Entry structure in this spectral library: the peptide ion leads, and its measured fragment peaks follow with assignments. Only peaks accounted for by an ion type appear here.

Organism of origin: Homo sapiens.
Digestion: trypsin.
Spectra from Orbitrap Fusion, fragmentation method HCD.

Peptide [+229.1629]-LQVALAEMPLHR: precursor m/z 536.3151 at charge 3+
[
(157.13, 7) "AL-CO internal"
(158.09, 6) "y1-NH3"
(173.09, 7) "AE-CO internal"
(175.12, 45) "y1"
(185.13, 9) "AL internal"
(201.09, 10) "AE internal"
(230.17, 21) "tag ion"
(261.66, 14) "y4++"
(295.15, 15) "y2-NH3"
(312.18, 13) "y2"
(343.25, 19) "b1"
(425.26, 10) "y3"
(471.31, 83) "b2"
(505.29, 13) "y4-NH3"
(522.31, 78) "y4"
(542.39, 17) "a3"
(570.38, 83) "b3"
(613.43, 7) "a4"
(641.42, 100) "b4"
(653.36, 30) "y5"
(754.50, 40) "b5"
(782.40, 27) "y6"
(825.54, 18) "b6"
(853.44, 36) "y7"
(954.58, 16) "b7"
(966.52, 15) "y8"
]
Confidence: confident

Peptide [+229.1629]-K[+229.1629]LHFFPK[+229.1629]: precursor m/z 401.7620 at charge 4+
[
(120.08, 100) "F immonium"
(230.17, 23) "tag ion"
(237.17, 11) "y2++"
(279.86, 3) "b3+++"
(294.22, 7) "b1++"
(350.76, 22) "b2++"
(376.27, 31) "y1"
(419.29, 67) "b3++"
(473.33, 43) "y2"
(492.82, 8) "b4++"
(587.43, 2) "b1"
(620.39, 1) "y3"
(700.51, 2) "b2"
(837.56, 1) "b3"
]
Confidence: confident

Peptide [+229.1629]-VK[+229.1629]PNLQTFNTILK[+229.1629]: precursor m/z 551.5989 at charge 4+
[
(120.08, 54) "F immonium"
(212.10, 5) "PN internal"
(216.10, 5) "NT internal"
(230.17, 67) "tag ion"
(301.24, 10) "a1"
(329.24, 25) "b1"
(343.75, 15) "b2++"
(376.27, 68) "y1"
(449.30, 34) "b4++"
(489.36, 100) "y2"
(505.84, 30) "b5++"
(569.87, 53) "b6++"
(602.44, 17) "y3"
(611.39, 25) "b7-H2O++"
(620.39, 34) "b7++"
(684.93, 5) "b8-H2O++"
(693.93, 9) "b8++"
(750.95, 8) "b9++"
(792.47, 6) "b10-H2O++"
]
Confidence: confident